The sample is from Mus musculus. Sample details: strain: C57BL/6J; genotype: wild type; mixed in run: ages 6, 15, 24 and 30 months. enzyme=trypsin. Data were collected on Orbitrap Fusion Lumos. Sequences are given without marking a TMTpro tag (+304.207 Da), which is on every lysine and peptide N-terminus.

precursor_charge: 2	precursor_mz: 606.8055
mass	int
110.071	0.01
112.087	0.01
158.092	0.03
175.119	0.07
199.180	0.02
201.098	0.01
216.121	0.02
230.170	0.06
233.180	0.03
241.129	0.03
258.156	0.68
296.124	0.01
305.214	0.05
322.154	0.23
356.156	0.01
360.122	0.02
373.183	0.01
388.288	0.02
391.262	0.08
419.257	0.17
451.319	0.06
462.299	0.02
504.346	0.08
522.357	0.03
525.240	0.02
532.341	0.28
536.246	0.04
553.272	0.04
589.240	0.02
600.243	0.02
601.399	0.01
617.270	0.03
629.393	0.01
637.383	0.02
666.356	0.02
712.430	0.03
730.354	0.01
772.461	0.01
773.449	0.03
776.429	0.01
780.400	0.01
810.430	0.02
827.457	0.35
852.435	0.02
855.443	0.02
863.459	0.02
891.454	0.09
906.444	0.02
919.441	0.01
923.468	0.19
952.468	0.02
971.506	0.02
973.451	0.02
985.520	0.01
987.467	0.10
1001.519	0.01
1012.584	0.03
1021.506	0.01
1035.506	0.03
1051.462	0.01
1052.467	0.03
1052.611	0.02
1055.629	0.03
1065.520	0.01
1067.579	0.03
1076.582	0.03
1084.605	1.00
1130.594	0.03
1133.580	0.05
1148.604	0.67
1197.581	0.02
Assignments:
175.119 y1 +R
322.154 y2 +M[Oxidation]
419.257 b1 +N
532.341 b2 +L
629.393 b3 +P
776.429 b4 +M[Oxidation]
891.454 b5 +D
158.092 y1-NH3
258.156 y2-CH4SO
373.183 y3-CH4SO
617.270 y5-CH4SO
730.354 y6-CH4SO
712.430 b4-CH4SO
827.457 b5-CH4SO
391.262 a1
504.346 a2
601.399 a3
863.459 a5
112.087 imm(R-NH3)
305.214 tag ion
Candidate sequences:
* NLPM[Oxidation]DM[Oxidation]R: 0.99
Modified residues: oxidation on M4 and oxidation on M6
Formula: C43[13C]7H86N12[15N]2O16S2
Calculated monoisotopic mass: 1211.5963 Da
Precursor mass error: +0.1 ppm
Share of listed intensity explained: 43%
Protein's organism: Mus musculus
Order not shown by the fragments: none